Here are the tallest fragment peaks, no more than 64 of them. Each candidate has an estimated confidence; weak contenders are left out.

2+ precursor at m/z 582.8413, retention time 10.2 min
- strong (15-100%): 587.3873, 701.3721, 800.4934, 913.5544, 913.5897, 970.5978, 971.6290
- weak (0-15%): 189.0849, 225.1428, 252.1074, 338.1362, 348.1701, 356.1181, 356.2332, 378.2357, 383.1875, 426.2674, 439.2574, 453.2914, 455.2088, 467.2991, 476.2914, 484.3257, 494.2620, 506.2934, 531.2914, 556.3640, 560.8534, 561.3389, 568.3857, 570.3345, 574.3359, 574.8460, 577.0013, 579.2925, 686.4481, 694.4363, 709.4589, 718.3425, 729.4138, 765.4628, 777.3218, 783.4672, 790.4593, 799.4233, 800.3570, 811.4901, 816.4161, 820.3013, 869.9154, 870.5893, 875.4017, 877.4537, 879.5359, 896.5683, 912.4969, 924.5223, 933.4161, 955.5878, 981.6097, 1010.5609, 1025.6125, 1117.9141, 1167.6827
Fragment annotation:
y5 587.39
y6 +V 686.45
y7 +N 800.49
y8 +L 913.59
y9 +G 970.60
b2 +(+57.02)-HG 252.11
b7 790.46
y7-NH3 783.47
y8-NH3 896.57
precursor-NH3^2 574.34
int. LNVV 426.27
Peptide: (+57.02)-HGLNVVLISR (likely) / H(+57.02)GLNVVLISR (unlikely)
Too few site-determining ions to place the modification firmly.
Organism: Mus musculus

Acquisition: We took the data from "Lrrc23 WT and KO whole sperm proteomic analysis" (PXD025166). The biological material was derived from Mus musculus. Recorded for this sample: material: sperm; genotype: wild type; extract: urea lysate, trypsin digest. Peptides were generated by digestion with trypsin. The instrument used was timsTOF Pro.